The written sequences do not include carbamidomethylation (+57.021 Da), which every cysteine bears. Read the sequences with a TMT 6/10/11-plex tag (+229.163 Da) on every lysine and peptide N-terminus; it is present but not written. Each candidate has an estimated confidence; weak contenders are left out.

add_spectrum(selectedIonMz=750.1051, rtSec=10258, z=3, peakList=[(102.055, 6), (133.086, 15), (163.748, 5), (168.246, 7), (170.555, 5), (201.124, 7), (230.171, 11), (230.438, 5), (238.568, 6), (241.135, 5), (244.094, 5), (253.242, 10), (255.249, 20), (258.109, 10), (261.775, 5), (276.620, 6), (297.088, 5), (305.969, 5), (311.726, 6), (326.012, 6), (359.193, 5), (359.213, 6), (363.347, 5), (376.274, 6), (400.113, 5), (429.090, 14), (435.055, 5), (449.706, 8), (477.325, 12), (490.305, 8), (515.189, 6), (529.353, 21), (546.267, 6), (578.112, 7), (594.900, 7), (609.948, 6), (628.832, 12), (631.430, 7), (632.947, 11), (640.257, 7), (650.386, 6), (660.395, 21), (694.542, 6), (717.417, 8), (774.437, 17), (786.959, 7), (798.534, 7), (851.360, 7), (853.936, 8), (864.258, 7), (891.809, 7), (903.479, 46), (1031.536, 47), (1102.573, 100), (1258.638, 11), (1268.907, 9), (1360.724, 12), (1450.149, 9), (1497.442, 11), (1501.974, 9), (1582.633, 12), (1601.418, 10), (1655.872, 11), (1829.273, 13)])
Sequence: ISVMGGEQAATVLATITK
Certainty: almost certain
Modified residues: only the fixed ones
Elemental formula: C93[13C]8H176N22[15N]2O30S
Backbone bonds with an ion: 9 of 17
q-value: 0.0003
From protein: Methylcrotonoyl-CoA carboxylase beta chain, mitochondrial (A0A3Q2CWN8)
Location: 471-488
Species: Cyprinodon variegatus
Observed mass: 2247.293 Da
Peaks accounted for: immonium E = 102.055; intact tag = 230.171; int(GGE) = 244.094; y1 = 376.274; y2 = 477.325; b3 = 529.353; b4 = 660.395; b5 = 717.417; b6 = 774.437; b7 = 903.479; b8 = 1031.536; b9 = 1102.573

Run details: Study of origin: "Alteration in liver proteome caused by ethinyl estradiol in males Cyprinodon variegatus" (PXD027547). Taxonomy: Cyprinodon variegatus. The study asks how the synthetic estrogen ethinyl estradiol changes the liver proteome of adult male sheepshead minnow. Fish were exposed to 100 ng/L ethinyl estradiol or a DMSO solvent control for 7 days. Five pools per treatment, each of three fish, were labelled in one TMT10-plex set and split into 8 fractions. Digested with trypsin. Tandem mass spectra were obtained on LTQ Orbitrap Elite.